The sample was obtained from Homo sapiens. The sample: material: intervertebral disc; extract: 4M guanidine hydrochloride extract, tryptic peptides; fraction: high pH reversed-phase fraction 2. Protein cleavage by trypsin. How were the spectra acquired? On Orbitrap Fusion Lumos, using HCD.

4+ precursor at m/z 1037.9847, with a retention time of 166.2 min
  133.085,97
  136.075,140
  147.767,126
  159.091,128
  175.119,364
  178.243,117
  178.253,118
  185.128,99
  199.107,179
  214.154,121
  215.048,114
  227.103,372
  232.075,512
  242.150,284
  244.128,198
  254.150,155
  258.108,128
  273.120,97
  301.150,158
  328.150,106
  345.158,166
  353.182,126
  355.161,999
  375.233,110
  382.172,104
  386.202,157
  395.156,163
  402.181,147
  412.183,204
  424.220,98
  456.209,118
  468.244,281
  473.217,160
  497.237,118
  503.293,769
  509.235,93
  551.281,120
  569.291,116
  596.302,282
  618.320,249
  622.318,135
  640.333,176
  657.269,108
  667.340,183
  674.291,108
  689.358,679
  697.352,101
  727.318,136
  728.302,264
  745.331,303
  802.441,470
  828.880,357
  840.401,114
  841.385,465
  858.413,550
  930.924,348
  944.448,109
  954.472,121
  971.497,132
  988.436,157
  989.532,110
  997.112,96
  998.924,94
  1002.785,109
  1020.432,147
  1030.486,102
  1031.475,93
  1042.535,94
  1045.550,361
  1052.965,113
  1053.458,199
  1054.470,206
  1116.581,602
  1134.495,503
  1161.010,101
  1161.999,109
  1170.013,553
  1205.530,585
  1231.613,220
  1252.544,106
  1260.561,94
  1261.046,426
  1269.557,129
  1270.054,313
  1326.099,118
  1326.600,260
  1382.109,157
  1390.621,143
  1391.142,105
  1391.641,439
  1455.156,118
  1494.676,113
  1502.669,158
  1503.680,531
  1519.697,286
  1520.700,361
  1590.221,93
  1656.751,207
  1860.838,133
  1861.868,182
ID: AC(+57.02)LQNSAIIATPEQ(+0.98)LQAAYEDGFHQC(+57.02)DAGWLADQTVR
Probability: 45%
Also possible: AC(+57.02)LQNSAIIATPEQLQ(+0.98)AAYEDGFHQC(+57.02)DAGWLADQTVR (35%); AC(+57.02)LQNSAIIATPEQLQAAYEDGFHQC(+57.02)DAGWLADQTVR with an M+1 precursor (15%)
Protein: Aggrecan core protein (ACAN, P16112)
Residues: 174-210
Fragment ions for the leading candidate:
175.119	y1
375.233	y3
503.293	y4
618.320	y5
689.358	y6
802.441	y7
1045.550	y9
1116.581	y10
1231.613	y11
1391.641	y12
1519.697	y13
1656.751	y14
828.880	y14^2+
1860.838	y16
930.924	y16^2+
988.436	y17^2+
1052.965	y18^2+
1134.495	y19^2+
1170.013	y20^2+
1205.530	y21^2+
1269.557	y22^2+
1326.099	y23^2+
1390.621	y24^2+
1503.680	y26^2+
1002.785	y26^3+
232.075	b2
345.158	b3
473.217	b4
674.291	b6
745.331	b7
858.413	b8
971.497	b9
1042.535	b10
301.150	y5-17^2+
1502.669	y13-17
1161.010	y20-18^2+
1260.561	y22-18^2+
1261.046	y22-17^2+
1382.109	y24-17^2+
1494.676	y26-18^2+
657.269	b6-17
727.318	b7-18
728.302	b7-17
840.401	b8-18
841.385	b8-17
954.472	b9-17
185.128	int. AI
199.107	int. TP
214.154	int. LQ-28
227.103	int. PE
242.150	int. LQ
273.120	int. NSA
328.150	int. TPE
386.202	int. NSAI
402.181	int. C(+57.02)LQ
136.075	imm. Y
159.091	imm. W
1053.458	y18^2+ 13C
1270.054	y22^2+ 13C
1326.600	y23^2+ 13C
1520.700	y13 13C